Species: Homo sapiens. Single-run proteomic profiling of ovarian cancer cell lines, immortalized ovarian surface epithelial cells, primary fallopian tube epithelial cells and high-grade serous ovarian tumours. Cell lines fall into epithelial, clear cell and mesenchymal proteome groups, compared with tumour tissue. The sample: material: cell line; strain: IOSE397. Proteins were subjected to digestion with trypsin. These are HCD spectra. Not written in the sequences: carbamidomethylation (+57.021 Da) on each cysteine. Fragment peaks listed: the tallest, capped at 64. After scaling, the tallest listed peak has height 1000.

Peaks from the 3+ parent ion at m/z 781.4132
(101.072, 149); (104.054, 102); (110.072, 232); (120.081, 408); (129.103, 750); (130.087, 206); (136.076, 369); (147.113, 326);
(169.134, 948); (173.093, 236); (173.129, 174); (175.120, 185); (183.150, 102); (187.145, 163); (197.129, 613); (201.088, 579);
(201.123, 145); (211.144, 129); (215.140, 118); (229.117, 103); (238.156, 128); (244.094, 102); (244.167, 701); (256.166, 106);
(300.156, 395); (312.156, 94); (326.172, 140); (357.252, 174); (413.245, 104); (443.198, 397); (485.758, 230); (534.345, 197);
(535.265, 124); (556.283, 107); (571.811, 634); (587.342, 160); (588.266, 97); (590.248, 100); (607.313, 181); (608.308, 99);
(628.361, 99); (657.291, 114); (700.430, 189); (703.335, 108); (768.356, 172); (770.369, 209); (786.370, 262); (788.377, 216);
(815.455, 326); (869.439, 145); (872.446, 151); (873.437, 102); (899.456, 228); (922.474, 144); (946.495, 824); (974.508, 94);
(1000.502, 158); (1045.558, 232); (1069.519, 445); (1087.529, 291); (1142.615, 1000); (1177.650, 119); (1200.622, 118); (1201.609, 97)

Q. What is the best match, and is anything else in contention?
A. AEVLKSEDGASLPVMDLTELPK
Confidence in the match: firm

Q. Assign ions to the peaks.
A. 1142.62: y10; 169.13: PV-CO internal; 946.50: y8; 129.10: y1-H2O; 244.17: y2; 571.81: y10++; 197.13: PV internal; 201.09: b2; 1069.52: b11-H2O; 443.20: PVMD internal; 300.16: b3; 147.11: y1; 815.46: y7; 1087.53: b11; 173.09: a2; 1045.56: y9; 130.09: y1-NH3; 700.43: y6; 173.13: SL-CO internal; 357.25: y3; 187.15: LT-CO internal; 587.34: y5; 1000.50: b10; 872.45: b8; 869.44: b17-H2O++; 201.12: SL internal; 211.14: LP internal; 535.27: b11-H2O++; 1200.62: b12; 215.14: LT internal; 556.28: PVMDL internal; 413.25: b4; 229.12: EV internal; 183.15: LP-CO internal; 244.09: DGA internal; 104.05: imm. M; 628.36: b6